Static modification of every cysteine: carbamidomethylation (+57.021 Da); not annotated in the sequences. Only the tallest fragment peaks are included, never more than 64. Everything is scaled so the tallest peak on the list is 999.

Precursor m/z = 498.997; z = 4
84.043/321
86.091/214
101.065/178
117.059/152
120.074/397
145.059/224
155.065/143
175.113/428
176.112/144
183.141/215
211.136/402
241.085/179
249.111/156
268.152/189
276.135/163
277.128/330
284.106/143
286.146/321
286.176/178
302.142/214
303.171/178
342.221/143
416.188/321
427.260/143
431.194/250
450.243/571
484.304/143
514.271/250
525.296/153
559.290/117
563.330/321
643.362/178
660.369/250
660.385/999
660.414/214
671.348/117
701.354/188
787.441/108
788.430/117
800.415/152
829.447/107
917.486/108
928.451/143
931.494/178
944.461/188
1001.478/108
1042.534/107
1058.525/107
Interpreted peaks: 450.243 (y3+), 563.330 (y4+), 660.385 (y5+), 145.059 (b2+), 514.271 (b6+), 944.461 (b10+), 1001.478 (b11+), 286.146 (y2-NH3+), 643.362 (y5-NH3+), 431.194 (int. PGFE), 84.043 (E-H2O immonium)
Candidate sequences:
#1 SGGGVRPGFEGGQM(ox)PLFQR, 0.90
PTMs: oxidation on M14
Elemental formula: C86H133N27O26S
Monoisotopic mass: 1991.9636 Da
Explained intensity: 35%
Bond coverage: 7 of 18
Source protein: Large ribosomal subunit protein uL15 (rplO, P19946)
Precursor neutral mass: 1991.959 Da
Stretches of unproven order: S1-G2, G3-R6, P7-E10, G12-M14, F17-R19

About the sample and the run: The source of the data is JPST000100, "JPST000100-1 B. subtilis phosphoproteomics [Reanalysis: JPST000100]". The sample derives from Bacillus subtilis. Recorded for this sample: extract: phosphopeptide enrichment. Digested with trypsin. MS used: TripleTOF 5600.